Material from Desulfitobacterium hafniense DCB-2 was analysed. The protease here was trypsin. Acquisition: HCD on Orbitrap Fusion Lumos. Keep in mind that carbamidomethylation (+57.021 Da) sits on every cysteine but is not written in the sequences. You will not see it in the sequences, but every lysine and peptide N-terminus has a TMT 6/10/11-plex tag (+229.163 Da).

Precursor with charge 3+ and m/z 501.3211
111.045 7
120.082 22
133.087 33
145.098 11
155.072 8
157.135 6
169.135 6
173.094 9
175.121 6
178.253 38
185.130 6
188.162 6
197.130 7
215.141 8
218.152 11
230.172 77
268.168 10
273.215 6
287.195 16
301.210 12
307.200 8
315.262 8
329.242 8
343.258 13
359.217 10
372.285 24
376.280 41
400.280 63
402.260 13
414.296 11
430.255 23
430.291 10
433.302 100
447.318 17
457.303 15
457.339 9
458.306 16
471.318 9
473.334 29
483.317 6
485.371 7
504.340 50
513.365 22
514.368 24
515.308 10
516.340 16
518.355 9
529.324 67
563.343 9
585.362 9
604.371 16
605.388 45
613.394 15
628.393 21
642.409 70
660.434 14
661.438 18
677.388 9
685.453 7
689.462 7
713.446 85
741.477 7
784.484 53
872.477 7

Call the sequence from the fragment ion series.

Neutral mass 1500.941 Da (precursor m/z 501.3211, 3+).

y ions read from the C-terminal end; the starting point is water plus a proton (19.018):
y1 376.280: +357.262 = K(+229.16)
y2 433.302: +57.022 = G
y3 504.340: +71.038 = A
y4 605.388: +101.048 = T
MH+ minus the last y ion: 896.56 = an open gap

Reading from the N-terminal end, the b series starts at a proton (1.007):
b1 359.217: +358.210 = E with the terminal +229.16
b2 430.255: +71.038 = A
b3 529.324: +99.069 = V
b4 642.409: +113.085 = L/I
b5 713.446: +71.037 = A
b6 784.484: +71.038 = A

Across the two ladders, b 784.484 to the complement of y 605.388: 113.08 = L/I

The peptide EAVLAALTAGK is the match, with a theoretical mass of 1500.928 Da. These steps cannot tell L from I.

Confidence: high
Peaks accounted for: 376.280 (y1); 433.302 (y2); 504.340 (y3); 605.388 (y4); 359.217 (b1); 430.255 (b2); 529.324 (b3); 642.409 (b4); 713.446 (b5); 784.484 (b6); 402.260 (a2); 685.453 (a5); 145.098 (int(TA-CO)); 157.135 (int(LA-CO)); 173.094 (int(TA)); 185.130 (int(LA)); 197.130 (int(LT-H2O)); 215.141 (int(LT)); 230.172 (tag ion)